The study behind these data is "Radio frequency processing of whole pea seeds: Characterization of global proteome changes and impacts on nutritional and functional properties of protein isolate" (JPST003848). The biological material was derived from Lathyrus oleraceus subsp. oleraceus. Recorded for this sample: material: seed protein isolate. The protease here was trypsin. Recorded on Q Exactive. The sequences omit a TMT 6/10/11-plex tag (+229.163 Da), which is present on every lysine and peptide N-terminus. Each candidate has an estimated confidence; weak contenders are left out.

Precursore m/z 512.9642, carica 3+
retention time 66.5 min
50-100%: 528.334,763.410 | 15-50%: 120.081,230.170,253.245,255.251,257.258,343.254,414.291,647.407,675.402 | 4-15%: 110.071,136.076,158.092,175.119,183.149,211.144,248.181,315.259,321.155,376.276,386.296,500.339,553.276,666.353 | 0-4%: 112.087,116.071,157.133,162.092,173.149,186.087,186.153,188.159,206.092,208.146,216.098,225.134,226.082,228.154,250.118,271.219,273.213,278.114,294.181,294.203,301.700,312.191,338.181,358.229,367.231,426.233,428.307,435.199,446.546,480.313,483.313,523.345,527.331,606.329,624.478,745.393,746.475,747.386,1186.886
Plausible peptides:
#1 LANFVPLTNYR 99%
Modified residues: only the fixed ones; Formula: C69[13C]4H114N17[15N]O18; Monoisotopic mass: 1535.8663 Da; Precursor mass error: +2.9 ppm; Cleavages seen: 9 of 10; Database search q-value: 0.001
Peak assignments: imm(R-NH3) 112.087, imm(F) 120.081, imm(Y) 136.076, y_1-NH3+ 158.092, y_1+ 175.119, internal PL-CO 183.149, internal AN 186.087, internal PL 211.144, internal TN 216.098, intact tag 230.170, internal NY-CO 250.118, internal NY 278.114, internal PLT-H2O 294.181, internal PLT 312.191, a_1+ 315.259, y_2-NH3+ 321.155, y_2+ 338.181, b_1+ 343.254, a_2+ 386.296, b_2+ 414.291, internal PLTN 426.233, y_3-NH3+ 435.199, a_3+ 500.339, b_3+ 528.334, y_4+ 553.276, a_4+ 647.407, y_5+ 666.353, b_4+ 675.402, y_6-H2O+ 745.393, y_6+ 763.410